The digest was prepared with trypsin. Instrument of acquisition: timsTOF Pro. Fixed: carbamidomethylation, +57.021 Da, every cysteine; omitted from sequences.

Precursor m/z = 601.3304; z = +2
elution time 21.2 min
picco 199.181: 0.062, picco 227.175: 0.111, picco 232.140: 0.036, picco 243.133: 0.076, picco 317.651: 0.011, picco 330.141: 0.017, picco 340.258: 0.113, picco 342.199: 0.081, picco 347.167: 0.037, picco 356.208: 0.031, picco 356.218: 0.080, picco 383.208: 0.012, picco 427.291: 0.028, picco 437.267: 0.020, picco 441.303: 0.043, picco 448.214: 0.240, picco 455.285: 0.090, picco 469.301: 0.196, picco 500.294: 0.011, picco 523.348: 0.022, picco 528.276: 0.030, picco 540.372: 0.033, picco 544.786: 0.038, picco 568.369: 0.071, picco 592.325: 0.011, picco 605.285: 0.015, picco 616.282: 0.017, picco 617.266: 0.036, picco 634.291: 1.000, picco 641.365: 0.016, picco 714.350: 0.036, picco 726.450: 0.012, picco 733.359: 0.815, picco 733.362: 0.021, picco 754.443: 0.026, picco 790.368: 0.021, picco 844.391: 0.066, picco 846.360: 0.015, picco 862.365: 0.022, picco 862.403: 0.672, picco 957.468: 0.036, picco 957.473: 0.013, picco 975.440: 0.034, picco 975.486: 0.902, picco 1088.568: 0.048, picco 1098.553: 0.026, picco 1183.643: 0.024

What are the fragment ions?
* 232.14 = y2
* 347.17 = y3
* 448.21 = y4
* 634.29 = y5
* 317.65 = y5^2+
* 733.36 = y6
* 862.40 = y7
* 975.49 = y8
* 1088.57 = y9
* 544.79 = y9^2+
* 227.18 = b2
* 340.26 = b3
* 469.30 = b4
* 568.37 = b5
* 754.44 = b6
* 330.14 = y3-NH3
* 616.28 = y5-H2O
* 617.27 = y5-NH3
* 844.39 = y7-H2O
* 957.47 = y8-H2O
* 199.18 = a2
* 441.30 = a4
* 540.37 = a5
* 726.45 = a6
* 592.33 = parent-H2O^2+
* 243.13 = LE internal
* 342.20 = LEV internal
* 356.22 = ILE internal
* 455.29 = ILEV internal

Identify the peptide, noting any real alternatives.
LILEVWTDGR
Probability: 0.99

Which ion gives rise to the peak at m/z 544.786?
The peak at m/z 544.786 is y9^2+: the last 9 residues (ILEVWTDGR), charge 2+.

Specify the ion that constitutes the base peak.
Peak m/z 634.291 -> y5: the last 5 residues (WTDGR), charge 1+.

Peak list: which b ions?
b2, b3, b4, b5 and b6.

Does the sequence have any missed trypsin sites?
The peptide contains none.